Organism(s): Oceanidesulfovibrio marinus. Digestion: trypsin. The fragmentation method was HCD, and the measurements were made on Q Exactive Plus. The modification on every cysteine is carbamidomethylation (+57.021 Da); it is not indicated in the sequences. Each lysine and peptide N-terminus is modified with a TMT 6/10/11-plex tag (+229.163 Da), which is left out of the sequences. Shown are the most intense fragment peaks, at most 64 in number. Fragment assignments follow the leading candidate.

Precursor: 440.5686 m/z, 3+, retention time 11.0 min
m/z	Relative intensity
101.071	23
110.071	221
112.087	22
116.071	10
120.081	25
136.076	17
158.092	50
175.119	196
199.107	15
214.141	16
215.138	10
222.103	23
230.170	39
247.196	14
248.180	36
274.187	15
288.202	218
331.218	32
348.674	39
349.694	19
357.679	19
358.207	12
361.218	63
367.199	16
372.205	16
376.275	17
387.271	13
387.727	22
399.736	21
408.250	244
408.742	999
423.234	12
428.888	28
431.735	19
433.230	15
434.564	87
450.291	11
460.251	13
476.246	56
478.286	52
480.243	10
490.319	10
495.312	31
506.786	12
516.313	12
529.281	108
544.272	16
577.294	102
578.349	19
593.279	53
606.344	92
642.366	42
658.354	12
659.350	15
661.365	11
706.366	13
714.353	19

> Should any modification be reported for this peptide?
Negative.

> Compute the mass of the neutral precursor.
The neutral mass is 1318.684 Da, from (m/z − 1.00728) × 3.

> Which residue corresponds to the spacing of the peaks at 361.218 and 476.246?
Gap: 115.028 | Match: aspartate (D) | Residue mass: 115.027

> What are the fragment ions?
y1 = 175.119, y2 = 274.187, y3 = 361.218, y4 = 476.246, y5 = 577.294, y6 = 714.353, y6²⁺ = 357.679, b1 = 331.218, b2 = 478.286, b3 = 606.344, b4²⁺ = 372.205, b6²⁺ = 480.243, y1-NH3 = 158.092, y6-H2O²⁺ = 348.674, a2 = 450.291, a3 = 578.349, precursor-H2O³⁺ = 434.564, imm Q = 101.071, imm H = 110.071, imm R-NH3 = 112.087, imm F = 120.081, whole tag = 230.170

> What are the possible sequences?
TFQHTDSVR
Assignment confidence: confident